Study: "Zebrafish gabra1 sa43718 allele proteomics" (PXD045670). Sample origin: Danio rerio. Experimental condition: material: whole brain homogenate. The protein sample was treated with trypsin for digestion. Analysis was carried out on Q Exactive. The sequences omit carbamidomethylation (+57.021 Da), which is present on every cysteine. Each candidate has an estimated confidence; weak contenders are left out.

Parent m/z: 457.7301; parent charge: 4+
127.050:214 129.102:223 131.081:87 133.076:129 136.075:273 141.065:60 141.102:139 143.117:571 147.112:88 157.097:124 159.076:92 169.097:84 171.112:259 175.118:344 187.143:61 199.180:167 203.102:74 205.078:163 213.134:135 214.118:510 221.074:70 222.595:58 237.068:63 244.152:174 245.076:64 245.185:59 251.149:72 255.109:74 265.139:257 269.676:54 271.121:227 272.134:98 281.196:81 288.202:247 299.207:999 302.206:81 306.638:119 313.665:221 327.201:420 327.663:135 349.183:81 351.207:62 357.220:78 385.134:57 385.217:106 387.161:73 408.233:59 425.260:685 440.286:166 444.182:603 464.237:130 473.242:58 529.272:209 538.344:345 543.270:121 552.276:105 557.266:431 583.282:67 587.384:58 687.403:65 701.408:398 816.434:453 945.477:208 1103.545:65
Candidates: {"GDDRLPAGTEDYIHIR": 0.99}
PTMs: none | Error: +0.1 ppm | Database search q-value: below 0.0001 | Protein: Eukaryotic translation initiation factor 1 (eif1, Q7ZUI8) | Position in protein: 19-34 | Species: Danio rerio | Precursor neutral mass: 1826.891 Da
What each peak is: int(GT-CO) (131.081) | Y immonium (136.075) | int(GT-H2O) (141.065) | int(PA-CO) (141.102) | int(GT) (159.076) | int(PA) (169.097) | y1 (175.118) | y3^2 (213.134) | b4^2 (222.595) | int(ED) (245.076) | int(IH) (251.149) | y4^2 (269.676) | int(DR) (272.134) | y2 (288.202) | b6^2 (327.663) | y5^2 (351.207) | int(DRL) (385.217) | int(DDR) (387.161) | y3-NH3 (408.233) | y3 (425.260) | b4 (444.182) | y7-H2O^2 (464.237) | y7^2 (473.242) | a5 (529.272) | y4 (538.344) | y9-H2O^2 (543.270) | y9^2 (552.276) | b5 (557.266) | y5 (701.408) | y6 (816.434) | y7 (945.477) | y9 (1103.545)